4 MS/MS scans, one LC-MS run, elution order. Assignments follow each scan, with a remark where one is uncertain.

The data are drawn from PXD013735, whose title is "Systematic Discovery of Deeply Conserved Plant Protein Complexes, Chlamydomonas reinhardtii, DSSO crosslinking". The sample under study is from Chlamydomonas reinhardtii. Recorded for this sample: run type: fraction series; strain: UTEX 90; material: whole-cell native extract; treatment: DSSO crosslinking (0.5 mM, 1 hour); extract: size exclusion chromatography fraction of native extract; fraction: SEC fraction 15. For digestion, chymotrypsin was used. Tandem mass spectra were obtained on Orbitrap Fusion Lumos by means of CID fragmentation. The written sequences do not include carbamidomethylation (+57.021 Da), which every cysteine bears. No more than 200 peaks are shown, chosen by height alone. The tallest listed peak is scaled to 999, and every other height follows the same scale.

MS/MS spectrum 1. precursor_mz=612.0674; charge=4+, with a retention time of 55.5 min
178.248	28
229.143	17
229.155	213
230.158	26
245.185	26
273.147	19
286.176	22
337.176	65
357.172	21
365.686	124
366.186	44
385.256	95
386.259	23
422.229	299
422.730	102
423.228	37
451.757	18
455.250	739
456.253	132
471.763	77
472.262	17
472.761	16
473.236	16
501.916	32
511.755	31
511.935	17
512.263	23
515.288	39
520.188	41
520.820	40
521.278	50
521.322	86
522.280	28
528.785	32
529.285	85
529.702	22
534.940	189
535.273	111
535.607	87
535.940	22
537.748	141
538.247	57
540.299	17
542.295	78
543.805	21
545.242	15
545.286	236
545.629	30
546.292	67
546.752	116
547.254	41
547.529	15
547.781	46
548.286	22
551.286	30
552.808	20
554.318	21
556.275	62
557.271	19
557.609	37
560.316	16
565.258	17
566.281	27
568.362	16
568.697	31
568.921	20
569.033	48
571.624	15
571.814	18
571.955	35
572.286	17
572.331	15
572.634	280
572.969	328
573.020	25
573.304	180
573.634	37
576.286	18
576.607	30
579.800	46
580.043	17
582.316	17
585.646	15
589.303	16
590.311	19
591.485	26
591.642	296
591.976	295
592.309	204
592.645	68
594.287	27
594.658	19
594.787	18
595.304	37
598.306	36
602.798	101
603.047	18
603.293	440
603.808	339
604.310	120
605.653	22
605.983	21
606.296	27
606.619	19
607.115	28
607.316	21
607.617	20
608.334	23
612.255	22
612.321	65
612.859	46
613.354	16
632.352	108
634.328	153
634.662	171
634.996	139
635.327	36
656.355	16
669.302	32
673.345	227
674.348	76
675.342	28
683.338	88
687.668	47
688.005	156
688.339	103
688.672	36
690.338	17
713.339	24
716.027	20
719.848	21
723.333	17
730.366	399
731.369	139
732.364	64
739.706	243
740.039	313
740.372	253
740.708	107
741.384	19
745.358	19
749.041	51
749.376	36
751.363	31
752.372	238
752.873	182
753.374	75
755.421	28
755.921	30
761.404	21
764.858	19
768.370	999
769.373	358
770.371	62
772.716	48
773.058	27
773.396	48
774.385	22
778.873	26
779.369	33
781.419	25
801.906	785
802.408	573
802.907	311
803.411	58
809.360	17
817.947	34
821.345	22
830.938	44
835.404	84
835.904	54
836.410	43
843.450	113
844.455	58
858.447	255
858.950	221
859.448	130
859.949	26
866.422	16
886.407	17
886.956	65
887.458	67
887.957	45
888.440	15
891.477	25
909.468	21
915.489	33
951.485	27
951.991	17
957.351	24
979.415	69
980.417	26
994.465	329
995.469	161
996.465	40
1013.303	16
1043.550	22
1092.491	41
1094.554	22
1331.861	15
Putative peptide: ISPCFRVREGDSVVIGQCRPL (prob. 0.90)
Modified residues: only the fixed ones
Formula: C104H173N33O31S2
Theoretical neutral mass: 2444.2417 Da
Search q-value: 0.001
From protein: Small ribosomal subunit protein uS17 N-terminal domain-containing protein (CHLRE_12g514500v5, A8JHC3)
Position in protein: 111-131
Fragment assignments:
m/z 229.155: y2
m/z 385.256: y3
m/z 545.286: y4
m/z 273.147: y4²⁺
m/z 673.345: y5
m/z 337.176: y5²⁺
m/z 730.366: y6
m/z 365.686: y6²⁺
m/z 843.450: y7
m/z 422.229: y7²⁺
m/z 471.763: y8²⁺
m/z 752.372: b13²⁺
m/z 501.916: b13³⁺
m/z 801.906: b14²⁺
m/z 534.940: b14³⁺
m/z 858.447: b15²⁺
m/z 572.634: b15³⁺
m/z 886.956: b16²⁺
m/z 591.642: b16³⁺
m/z 634.328: b17³⁺
m/z 687.668: b18³⁺
m/z 739.706: b19³⁺
m/z 713.339: y6-NH3
m/z 357.172: y6-NH3²⁺
m/z 286.176: int SVV
m/z 230.158: y2 13C
m/z 366.186: y6²⁺ 13C
m/z 386.259: y3 13C
m/z 422.730: y7²⁺ 13C
m/z 423.228: y7²⁺ 13C2
m/z 472.262: y8²⁺ 13C
m/z 472.761: y8²⁺ 13C2
m/z 535.273: b14³⁺ 13C
m/z 535.607: b14³⁺ 13C2
m/z 535.940: b14³⁺ 13C3
m/z 546.292: y4 13C
m/z 572.969: b15³⁺ 13C
m/z 573.304: b15³⁺ 13C2
m/z 573.634: b15³⁺ 13C3
m/z 591.976: b16³⁺ 13C
m/z 592.309: b16³⁺ 13C2
m/z 592.645: b16³⁺ 13C3
m/z 634.662: b17³⁺ 13C
m/z 634.996: b17³⁺ 13C2
m/z 635.327: b17³⁺ 13C3
m/z 674.348: y5 13C
m/z 731.369: y6 13C
m/z 740.039: b19³⁺ 13C
m/z 740.372: b19³⁺ 13C2
m/z 740.708: b19³⁺ 13C3
m/z 752.873: b13²⁺ 13C
m/z 753.374: b13²⁺ 13C2
m/z 802.408: b14²⁺ 13C
m/z 802.907: b14²⁺ 13C2
m/z 803.411: b14²⁺ 13C3
m/z 844.455: y7 13C
m/z 858.950: b15²⁺ 13C
m/z 859.448: b15²⁺ 13C2
m/z 859.949: b15²⁺ 13C3
m/z 887.458: b16²⁺ 13C
m/z 887.957: b16²⁺ 13C2

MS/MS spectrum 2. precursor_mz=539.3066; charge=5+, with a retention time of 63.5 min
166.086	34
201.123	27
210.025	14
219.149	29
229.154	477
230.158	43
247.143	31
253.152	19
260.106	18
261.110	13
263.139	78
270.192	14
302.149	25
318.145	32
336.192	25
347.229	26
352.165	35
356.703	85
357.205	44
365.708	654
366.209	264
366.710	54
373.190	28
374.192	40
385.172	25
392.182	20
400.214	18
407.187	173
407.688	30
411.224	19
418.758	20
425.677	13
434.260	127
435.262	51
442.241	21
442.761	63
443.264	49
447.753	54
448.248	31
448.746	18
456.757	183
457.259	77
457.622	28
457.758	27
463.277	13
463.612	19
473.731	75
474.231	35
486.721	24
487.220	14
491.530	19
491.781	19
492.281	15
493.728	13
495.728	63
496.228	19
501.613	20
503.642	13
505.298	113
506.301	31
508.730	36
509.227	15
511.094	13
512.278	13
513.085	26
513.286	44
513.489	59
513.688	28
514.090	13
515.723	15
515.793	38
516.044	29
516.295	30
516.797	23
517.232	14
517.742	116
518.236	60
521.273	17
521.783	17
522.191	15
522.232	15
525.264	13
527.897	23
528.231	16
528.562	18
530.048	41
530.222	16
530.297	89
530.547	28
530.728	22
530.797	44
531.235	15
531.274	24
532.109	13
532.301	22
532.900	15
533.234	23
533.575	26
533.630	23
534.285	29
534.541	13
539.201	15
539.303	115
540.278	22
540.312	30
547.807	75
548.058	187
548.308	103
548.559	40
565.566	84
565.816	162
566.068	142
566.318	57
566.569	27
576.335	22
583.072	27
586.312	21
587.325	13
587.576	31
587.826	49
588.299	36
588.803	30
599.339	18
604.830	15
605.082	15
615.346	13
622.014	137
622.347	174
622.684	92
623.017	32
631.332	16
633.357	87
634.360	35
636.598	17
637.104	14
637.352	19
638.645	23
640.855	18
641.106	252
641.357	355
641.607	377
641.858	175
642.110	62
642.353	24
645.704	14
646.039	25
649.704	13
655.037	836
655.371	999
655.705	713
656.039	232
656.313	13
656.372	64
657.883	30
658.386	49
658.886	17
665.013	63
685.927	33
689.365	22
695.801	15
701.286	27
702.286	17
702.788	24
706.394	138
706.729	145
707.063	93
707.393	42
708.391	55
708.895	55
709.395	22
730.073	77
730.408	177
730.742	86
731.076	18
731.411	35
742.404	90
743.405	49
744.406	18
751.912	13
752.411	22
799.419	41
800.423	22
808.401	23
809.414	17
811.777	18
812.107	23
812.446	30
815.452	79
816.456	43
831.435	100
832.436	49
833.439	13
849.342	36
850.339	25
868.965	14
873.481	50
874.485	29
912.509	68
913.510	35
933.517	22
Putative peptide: LIDIRAIREKEASGVPDVPGAASSKL (prob. 0.90)
Modified residues: none
Formula: C117H202N34O38
Theoretical neutral mass: 2691.4919 Da
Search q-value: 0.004
Fragment assignments:
m/z 347.229: y3
m/z 434.260: y4
m/z 505.298: y5
m/z 253.152: y5²⁺
m/z 576.335: y6
m/z 633.357: y7
m/z 730.408: y8
m/z 365.708: y8²⁺
m/z 622.014: b17³⁺
m/z 655.037: b18³⁺
m/z 706.394: b20³⁺
m/z 730.073: b21³⁺
m/z 811.777: b24³⁺
m/z 615.346: y7-H2O
m/z 356.703: y8-H2O²⁺
m/z 512.278: y11-H2O²⁺
m/z 539.303: prec⁵⁺
m/z 411.224: int VPDV
m/z 357.205: y8-H2O²⁺ 13C
m/z 366.209: y8²⁺ 13C
m/z 366.710: y8²⁺ 13C2
m/z 435.262: y4 13C
m/z 506.301: y5 13C
m/z 622.347: b17³⁺ 13C
m/z 622.684: b17³⁺ 13C2
m/z 623.017: b17³⁺ 13C3
m/z 634.360: y7 13C
m/z 655.371: b18³⁺ 13C
m/z 655.705: b18³⁺ 13C2
m/z 656.039: b18³⁺ 13C3
m/z 706.729: b20³⁺ 13C
m/z 707.063: b20³⁺ 13C2
m/z 707.393: b20³⁺ 13C3
m/z 731.411: y8 13C
m/z 812.107: b24³⁺ 13C
m/z 812.446: b24³⁺ 13C2

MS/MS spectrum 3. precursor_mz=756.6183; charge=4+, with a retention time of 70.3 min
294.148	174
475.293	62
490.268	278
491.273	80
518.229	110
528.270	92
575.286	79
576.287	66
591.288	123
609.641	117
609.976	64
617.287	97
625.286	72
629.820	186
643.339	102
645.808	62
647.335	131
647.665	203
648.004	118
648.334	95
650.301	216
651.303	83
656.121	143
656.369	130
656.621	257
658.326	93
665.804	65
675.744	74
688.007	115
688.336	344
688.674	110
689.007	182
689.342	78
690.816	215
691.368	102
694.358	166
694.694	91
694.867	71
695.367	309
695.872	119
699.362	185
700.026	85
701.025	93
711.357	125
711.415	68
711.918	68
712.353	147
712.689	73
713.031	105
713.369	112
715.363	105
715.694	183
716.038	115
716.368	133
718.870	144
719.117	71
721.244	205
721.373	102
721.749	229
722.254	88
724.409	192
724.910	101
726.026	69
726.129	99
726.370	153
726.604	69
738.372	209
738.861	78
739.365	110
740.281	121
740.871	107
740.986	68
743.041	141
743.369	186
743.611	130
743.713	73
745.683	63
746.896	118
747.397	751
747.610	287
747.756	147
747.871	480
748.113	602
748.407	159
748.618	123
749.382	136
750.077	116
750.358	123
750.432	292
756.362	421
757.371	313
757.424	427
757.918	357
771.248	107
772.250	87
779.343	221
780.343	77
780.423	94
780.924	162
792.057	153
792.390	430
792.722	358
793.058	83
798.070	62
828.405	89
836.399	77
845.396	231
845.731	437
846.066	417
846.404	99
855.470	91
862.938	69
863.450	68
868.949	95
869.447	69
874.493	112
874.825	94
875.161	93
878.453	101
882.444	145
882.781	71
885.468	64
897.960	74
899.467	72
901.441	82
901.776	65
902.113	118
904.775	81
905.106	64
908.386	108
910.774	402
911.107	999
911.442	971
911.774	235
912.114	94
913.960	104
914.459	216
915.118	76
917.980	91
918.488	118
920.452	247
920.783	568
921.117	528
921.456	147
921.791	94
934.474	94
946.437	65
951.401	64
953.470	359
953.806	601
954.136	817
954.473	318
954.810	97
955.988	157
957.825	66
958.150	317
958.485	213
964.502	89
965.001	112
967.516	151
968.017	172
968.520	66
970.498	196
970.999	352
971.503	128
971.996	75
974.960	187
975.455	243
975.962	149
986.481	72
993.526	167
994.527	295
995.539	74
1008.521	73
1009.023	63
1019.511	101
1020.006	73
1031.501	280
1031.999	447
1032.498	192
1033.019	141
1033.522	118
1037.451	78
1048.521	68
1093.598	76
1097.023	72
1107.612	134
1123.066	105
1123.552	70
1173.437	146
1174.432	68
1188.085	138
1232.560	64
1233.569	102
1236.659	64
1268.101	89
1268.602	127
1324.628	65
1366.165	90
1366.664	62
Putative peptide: TYDGIEHIKSAIRAAEATSTEECPVKM(ox) (prob. 0.90)
Modified residues: oxidation on M27
Formula: C127H207N35O46S2
Theoretical neutral mass: 3022.4376 Da
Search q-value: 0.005
From protein: S1 motif domain-containing protein (CHLRE_12g490000v5, A0A2K3D261)
Position in protein: 206-232
Fragment assignments:
m/z 294.148: y2
m/z 490.268: y4
m/z 650.301: y5
m/z 779.343: y6
m/z 908.386: y7
m/z 920.452: y25³⁺
m/z 878.453: b16²⁺
m/z 964.502: b18²⁺
m/z 643.339: b18³⁺
m/z 1123.066: b21²⁺
m/z 792.057: b22³⁺
m/z 845.396: b23³⁺
m/z 910.774: b25³⁺
m/z 953.470: b26³⁺
m/z 974.960: y18-H2O²⁺
m/z 955.988: b18-NH3²⁺
m/z 491.273: y4 13C
m/z 651.303: y5 13C
m/z 780.343: y6 13C
m/z 845.731: b23³⁺ 13C
m/z 846.066: b23³⁺ 13C2
m/z 846.404: b23³⁺ 13C3
m/z 911.107: b25³⁺ 13C
m/z 911.442: b25³⁺ 13C2
m/z 911.774: b25³⁺ 13C3
m/z 920.783: y25³⁺ 13C
m/z 921.117: y25³⁺ 13C2
m/z 921.456: y25³⁺ 13C3
m/z 953.806: b26³⁺ 13C
m/z 954.136: b26³⁺ 13C2
m/z 954.473: b26³⁺ 13C3
m/z 965.001: b18²⁺ 13C
m/z 975.455: y18-H2O²⁺ 13C
m/z 975.962: y18-H2O²⁺ 13C2

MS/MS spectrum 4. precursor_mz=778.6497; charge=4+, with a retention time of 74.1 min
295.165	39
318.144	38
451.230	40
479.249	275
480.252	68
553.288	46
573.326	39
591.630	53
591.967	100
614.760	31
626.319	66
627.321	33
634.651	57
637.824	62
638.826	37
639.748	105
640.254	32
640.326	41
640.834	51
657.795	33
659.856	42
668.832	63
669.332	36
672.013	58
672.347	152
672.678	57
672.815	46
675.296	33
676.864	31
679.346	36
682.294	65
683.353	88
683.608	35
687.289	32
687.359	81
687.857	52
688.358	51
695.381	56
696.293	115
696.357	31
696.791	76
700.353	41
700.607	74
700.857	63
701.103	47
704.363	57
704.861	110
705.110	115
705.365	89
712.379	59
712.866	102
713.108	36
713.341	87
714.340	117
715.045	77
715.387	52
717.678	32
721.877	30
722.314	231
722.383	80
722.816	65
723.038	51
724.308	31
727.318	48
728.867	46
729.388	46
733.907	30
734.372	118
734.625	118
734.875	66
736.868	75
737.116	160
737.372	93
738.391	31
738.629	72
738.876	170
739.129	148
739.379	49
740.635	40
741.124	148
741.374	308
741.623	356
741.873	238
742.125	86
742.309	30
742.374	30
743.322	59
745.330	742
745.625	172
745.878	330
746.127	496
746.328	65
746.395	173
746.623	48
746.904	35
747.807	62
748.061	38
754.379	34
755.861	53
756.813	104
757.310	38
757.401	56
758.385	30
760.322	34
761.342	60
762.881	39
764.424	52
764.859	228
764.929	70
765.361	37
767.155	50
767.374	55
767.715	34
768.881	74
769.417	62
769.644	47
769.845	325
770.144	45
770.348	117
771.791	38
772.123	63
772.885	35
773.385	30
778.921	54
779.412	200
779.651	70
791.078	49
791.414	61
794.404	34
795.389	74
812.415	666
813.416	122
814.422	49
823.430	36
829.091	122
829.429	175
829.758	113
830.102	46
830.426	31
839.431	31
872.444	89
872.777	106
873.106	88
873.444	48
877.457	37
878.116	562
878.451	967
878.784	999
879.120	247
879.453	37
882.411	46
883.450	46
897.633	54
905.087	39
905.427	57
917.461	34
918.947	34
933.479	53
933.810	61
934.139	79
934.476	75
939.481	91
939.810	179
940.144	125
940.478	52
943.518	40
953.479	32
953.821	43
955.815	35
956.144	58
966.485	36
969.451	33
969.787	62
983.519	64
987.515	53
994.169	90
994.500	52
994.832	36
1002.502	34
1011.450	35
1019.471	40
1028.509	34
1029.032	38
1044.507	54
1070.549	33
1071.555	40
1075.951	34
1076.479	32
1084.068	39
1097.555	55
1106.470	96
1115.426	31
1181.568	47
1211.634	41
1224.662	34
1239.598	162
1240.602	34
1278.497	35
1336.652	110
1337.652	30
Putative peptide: RPDANIRQQAEQHLDQLKQTNFPSYL selected as M+1 (prob. 0.80)
Fragment assignments:
m/z 295.165: y2
m/z 479.249: y4
m/z 626.319: y5
m/z 1097.555: y9
m/z 739.379: y25⁴⁺
m/z 640.326: b11²⁺
m/z 704.363: b12²⁺
m/z 772.885: b13²⁺
m/z 553.288: b14³⁺
m/z 591.630: b15³⁺
m/z 672.013: b17³⁺
m/z 1071.555: b18²⁺
m/z 757.401: b19³⁺
m/z 791.078: b20³⁺
m/z 829.091: b21³⁺
m/z 878.116: b22³⁺
m/z 939.481: b24³⁺
m/z 480.252: y4 13C
m/z 591.967: b15³⁺ 13C
m/z 627.321: y5 13C
m/z 640.834: b11²⁺ 13C
m/z 672.347: b17³⁺ 13C
m/z 672.678: b17³⁺ 13C2
m/z 704.861: b12²⁺ 13C
m/z 705.365: b12²⁺ 13C2
m/z 773.385: b13²⁺ 13C
m/z 791.414: b20³⁺ 13C
m/z 829.429: b21³⁺ 13C
m/z 829.758: b21³⁺ 13C2
m/z 878.451: b22³⁺ 13C
m/z 878.784: b22³⁺ 13C2
m/z 879.120: b22³⁺ 13C3
m/z 939.810: b24³⁺ 13C
m/z 940.144: b24³⁺ 13C2
m/z 940.478: b24³⁺ 13C3